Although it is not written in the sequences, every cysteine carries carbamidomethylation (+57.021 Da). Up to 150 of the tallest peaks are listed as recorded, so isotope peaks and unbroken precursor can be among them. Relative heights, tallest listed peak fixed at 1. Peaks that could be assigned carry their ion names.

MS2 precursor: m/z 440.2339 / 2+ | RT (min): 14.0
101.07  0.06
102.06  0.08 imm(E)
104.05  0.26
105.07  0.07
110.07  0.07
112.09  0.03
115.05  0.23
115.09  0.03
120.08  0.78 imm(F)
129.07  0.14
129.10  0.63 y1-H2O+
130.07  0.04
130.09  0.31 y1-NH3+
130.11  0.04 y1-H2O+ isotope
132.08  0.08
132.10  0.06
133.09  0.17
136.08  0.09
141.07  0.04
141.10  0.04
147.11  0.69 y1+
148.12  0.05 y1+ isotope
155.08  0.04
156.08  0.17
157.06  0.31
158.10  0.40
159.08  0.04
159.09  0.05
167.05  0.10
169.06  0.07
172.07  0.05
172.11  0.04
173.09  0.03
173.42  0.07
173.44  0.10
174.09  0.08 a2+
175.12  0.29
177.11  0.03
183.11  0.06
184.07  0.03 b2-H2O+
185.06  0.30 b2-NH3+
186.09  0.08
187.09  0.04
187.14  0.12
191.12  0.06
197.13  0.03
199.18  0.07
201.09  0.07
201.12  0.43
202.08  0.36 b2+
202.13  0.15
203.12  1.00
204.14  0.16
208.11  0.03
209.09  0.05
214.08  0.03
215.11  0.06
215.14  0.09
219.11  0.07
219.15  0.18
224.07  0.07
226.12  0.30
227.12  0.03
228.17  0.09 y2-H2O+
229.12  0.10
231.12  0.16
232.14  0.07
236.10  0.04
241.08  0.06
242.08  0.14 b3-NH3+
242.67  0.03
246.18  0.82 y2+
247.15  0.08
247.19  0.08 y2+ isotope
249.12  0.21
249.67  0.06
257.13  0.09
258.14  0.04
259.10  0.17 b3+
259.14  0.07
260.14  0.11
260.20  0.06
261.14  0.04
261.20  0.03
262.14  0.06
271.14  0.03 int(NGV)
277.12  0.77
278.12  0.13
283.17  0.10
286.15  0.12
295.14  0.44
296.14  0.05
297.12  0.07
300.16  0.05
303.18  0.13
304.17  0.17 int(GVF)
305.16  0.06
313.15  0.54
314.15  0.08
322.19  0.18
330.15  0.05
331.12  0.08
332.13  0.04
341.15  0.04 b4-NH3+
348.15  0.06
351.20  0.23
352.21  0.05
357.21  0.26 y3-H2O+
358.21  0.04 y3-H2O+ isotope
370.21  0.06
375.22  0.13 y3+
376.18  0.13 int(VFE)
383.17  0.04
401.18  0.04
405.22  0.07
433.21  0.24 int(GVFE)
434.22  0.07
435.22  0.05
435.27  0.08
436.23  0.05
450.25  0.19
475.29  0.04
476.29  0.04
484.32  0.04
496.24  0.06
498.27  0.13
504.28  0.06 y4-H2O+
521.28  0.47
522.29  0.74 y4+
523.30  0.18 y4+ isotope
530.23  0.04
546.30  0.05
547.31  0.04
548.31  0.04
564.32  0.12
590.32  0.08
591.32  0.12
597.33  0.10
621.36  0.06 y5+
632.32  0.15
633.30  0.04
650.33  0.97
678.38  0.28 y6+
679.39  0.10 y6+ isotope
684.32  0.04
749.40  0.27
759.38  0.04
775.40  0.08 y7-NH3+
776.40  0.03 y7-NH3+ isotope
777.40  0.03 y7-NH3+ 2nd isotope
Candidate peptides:
  SNGVFEVK, probability 0.99
Precursor mass error: +3.9 ppm

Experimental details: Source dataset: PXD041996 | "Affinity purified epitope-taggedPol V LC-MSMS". Sample species: Arabidopsis thaliana. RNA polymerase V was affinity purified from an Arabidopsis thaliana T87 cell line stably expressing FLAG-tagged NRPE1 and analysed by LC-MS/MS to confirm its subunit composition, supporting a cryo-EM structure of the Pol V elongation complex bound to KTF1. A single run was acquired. The sample: strain: T87 cell line; material: cultured cells; genotype: stably expressing 3xFLAG-10xHis-NRPE1 and GFP; extract: anti-FLAG affinity purified Pol V complex; medium: JPL3 medium. Protease: trypsin. The peptide ions were fragmented by HCD; the mass spectrometer was Q Exactive.